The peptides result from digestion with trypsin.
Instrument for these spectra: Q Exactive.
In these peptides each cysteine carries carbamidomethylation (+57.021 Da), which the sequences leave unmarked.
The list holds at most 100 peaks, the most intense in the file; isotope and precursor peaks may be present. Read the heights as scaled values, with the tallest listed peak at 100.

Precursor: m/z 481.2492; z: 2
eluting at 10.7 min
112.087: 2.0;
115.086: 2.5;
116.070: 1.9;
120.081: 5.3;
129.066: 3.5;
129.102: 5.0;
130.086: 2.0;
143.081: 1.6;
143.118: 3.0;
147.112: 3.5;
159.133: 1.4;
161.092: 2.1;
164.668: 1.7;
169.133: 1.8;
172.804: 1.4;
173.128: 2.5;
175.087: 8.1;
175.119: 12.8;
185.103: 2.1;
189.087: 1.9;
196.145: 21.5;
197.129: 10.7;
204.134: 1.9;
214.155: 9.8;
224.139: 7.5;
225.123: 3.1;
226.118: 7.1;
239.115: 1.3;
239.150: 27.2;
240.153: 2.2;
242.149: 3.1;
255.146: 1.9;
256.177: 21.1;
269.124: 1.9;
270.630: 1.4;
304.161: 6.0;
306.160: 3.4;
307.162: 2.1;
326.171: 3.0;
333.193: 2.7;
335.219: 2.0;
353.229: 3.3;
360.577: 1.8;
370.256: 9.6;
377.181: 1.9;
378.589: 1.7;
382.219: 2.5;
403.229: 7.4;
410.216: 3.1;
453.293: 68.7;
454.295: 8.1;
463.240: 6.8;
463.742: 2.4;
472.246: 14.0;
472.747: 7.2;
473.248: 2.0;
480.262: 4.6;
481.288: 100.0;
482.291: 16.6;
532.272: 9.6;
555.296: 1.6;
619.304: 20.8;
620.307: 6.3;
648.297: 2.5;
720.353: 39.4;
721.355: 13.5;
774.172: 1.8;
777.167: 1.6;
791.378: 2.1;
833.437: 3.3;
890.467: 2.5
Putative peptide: QLTSEVER, 99%
Modifications: none
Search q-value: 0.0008
Precursor neutral mass: 960.484 Da
Peak identities: 720.353 y6, 619.304 y5, 472.246 prec-H2O++, 721.355 y6 isotope, 175.119 y1, 214.155 a2, 532.272 y4, 224.139 b2-H2O, 403.229 y3, 472.747 prec-H2O++ isotope, 620.307 y5 isotope, 304.161 y2, 833.437 y7, 242.149 b2, 225.123 b2-NH3, 326.171 b3-NH3, 473.248 prec-H2O++ 2nd isotope, 112.087 imm(R-NH3)